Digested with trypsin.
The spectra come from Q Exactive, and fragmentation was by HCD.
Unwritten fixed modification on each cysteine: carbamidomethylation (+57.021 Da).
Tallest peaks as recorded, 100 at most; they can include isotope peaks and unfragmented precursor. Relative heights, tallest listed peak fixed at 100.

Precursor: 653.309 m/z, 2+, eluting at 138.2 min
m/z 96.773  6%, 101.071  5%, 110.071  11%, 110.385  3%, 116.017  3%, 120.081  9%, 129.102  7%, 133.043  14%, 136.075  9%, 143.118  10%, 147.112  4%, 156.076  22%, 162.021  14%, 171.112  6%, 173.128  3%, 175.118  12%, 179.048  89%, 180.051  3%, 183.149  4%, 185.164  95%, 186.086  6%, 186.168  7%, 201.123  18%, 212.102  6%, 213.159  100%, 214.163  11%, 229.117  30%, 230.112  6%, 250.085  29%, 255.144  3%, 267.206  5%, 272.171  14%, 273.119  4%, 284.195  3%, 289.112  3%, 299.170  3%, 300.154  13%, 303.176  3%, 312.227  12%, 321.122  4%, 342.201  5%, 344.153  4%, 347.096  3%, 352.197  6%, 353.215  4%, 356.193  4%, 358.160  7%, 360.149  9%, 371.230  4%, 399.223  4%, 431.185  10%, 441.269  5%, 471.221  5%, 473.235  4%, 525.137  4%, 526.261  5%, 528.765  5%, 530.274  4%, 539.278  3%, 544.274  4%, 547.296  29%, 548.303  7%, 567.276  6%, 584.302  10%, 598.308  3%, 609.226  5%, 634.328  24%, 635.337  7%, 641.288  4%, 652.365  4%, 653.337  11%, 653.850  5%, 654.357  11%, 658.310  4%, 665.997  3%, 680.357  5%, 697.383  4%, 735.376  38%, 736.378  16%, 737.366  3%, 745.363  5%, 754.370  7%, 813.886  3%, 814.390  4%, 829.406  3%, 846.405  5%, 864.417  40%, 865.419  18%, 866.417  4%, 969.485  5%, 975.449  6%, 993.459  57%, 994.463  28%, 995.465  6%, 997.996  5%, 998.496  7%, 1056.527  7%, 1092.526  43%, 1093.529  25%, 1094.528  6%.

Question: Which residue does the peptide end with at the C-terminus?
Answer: C (cysteine).

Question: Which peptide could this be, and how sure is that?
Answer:
#1 LDAVNALSSNAAC | firm

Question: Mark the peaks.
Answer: 179.048: y1, 250.085: y2, 321.122: y3, 609.226: y6, 229.117: b2, 300.154: b3, 399.223: b4, 584.302: b6, 697.383: b7, 1056.527: b11, 567.276: b6-NH3, 680.357: b7-NH3, 201.123: a2, 371.230: a4, 273.119: int(SNA), 289.112: int(SSN), 299.170: int(NAL), 344.153: int(SNAA), 356.193: int(AVNA), 360.149: int(SSNA), 133.043: C(cam) immonium, 180.051: y1 iso1

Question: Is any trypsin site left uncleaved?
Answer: None.

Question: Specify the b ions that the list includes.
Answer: b2, b3, b4, b6, b7 and b11.

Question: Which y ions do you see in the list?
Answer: y1, y2, y3 and y6.